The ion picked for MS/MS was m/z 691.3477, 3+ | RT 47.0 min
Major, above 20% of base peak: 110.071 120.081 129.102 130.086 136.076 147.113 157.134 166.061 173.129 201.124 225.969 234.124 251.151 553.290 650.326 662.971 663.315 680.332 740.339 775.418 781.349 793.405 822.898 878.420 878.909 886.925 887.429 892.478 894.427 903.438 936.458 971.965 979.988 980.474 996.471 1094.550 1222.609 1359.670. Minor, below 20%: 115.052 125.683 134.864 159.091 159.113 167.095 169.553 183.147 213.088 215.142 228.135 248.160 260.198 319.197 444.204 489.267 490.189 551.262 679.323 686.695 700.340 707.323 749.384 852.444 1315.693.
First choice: LSVQDAVHQSIIDESMATK, 99%
Mods: none | Elemental formula: C87H146N24O32S | Mass error: -2.1 ppm | Share of listed intensity explained: 49% | Backbone bonds with an ion: 12 of 18 | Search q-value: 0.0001 | Observed mass: 2071.021 Da | Residues the ladder does not order: D5-V7, S10-I11, D13-M16
Matched peaks: imm. H = 110.071; y(1)-H2O = 129.102; y(1)-NH3 = 130.086; y(1) = 147.113; a(2) = 173.129; b(2) = 201.124; internal VQ = 228.135; y(2) = 248.160; y(3) = 319.197; y(12)^2 = 680.332; y(7) = 781.349; y(15)^2 = 822.898; y(16)-NH3^2 = 878.420; y(16)^2 = 886.925; y(16)^2 13C = 887.429; y(8) = 894.427; y(17)^2 = 936.458; y(18)^2 = 979.988; y(10) = 1094.550; y(11) = 1222.609; y(12) = 1359.670

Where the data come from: The sample derives from Scophthalmus maximus. Conditions of this sample: material: liver lipid droplets; time: 48 hours post-injection; treatment: PBS injection (control). The proteins had been digested by trypsin. MS instrument: Q Exactive HF | fragmentation: HCD.